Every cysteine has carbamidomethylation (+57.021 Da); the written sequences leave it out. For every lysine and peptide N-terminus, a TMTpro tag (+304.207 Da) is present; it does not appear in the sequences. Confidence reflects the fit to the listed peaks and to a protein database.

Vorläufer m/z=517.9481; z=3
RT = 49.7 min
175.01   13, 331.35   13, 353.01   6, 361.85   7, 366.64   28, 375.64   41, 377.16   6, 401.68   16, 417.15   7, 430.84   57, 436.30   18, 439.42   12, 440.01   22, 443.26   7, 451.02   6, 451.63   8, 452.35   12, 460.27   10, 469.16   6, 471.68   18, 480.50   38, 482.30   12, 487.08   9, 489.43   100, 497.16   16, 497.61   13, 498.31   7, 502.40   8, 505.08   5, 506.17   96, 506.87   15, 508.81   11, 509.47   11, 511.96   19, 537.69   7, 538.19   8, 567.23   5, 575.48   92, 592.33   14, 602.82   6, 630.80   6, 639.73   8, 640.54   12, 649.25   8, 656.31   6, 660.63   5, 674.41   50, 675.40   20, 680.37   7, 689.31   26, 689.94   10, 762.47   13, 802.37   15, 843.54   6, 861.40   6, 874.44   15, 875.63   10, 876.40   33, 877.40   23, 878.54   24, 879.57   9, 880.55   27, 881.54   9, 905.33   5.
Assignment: SLSGTQVDEGVR (prob. 99%)
Molecular formula: C58[13C]7H111N17[15N]2O24
Calculated monoisotopic mass: 1550.8225 Da
Precursor error: -0.0 ppm
Matched intensity: 47%
Protein match: Dihydropyrimidinase-related protein 3 (Dpysl3, Q62188)
Position in protein: 539-550
Species: Mus musculus
Neutral mass: 1550.822 Da
Order not shown by the fragments: S1-S3, G10-V11
What each peak is: 175.01 [y1]; 331.35 [y3]; 401.68 [y7(2+)]; 430.84 [b6-H2O(2+)]; 440.01 [b6(2+)]; 452.35 [y8(2+)]; 460.27 [y4]; 480.50 [b7-H2O(2+) or y9(2+)]; 489.43 [b7(2+)]; 575.48 [y5]; 592.33 [b3]; 649.25 [b4]; 674.41 [y6]; 675.40 [y6 M+1]; 680.37 [b11-H2O(2+)]; 689.31 [b11(2+)]; 802.37 [y7]; 878.54 [b6]; 879.57 [b6 M+1]

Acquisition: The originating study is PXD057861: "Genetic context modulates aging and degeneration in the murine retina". The analysed material came from Mus musculus. Recorded for this sample: material: retina; mixed conditions: nine mouse strains at 4, 12 and 18 months, both sexes, plus pooled carrier channel. For digestion, trypsin was used. Fragment spectra were generated by CID and measured on Orbitrap Eclipse. Fragment masses are of low resolution, good to about 0.5 m/z.